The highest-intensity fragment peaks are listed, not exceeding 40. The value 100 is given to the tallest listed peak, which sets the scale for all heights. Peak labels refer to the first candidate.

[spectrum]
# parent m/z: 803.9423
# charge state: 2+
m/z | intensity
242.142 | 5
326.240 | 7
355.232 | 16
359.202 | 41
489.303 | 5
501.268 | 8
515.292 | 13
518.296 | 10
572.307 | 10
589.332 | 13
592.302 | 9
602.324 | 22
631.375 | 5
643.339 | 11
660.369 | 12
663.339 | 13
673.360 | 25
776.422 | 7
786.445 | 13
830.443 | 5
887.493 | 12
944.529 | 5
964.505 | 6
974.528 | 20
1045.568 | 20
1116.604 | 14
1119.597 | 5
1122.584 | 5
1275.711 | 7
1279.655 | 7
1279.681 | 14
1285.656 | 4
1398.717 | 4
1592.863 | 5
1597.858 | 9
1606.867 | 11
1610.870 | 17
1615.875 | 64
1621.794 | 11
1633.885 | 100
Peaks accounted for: no assignments
Shortlist: not identified

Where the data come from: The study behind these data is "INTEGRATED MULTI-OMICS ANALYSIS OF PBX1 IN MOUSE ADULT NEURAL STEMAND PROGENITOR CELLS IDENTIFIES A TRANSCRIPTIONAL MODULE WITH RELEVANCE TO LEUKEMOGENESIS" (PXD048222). Source species: Mus musculus. The protease used was trypsin. MS used: timsTOF Pro 2. Processing: isotope clusters collapsed and converted to charge 1; other peaks left as measured.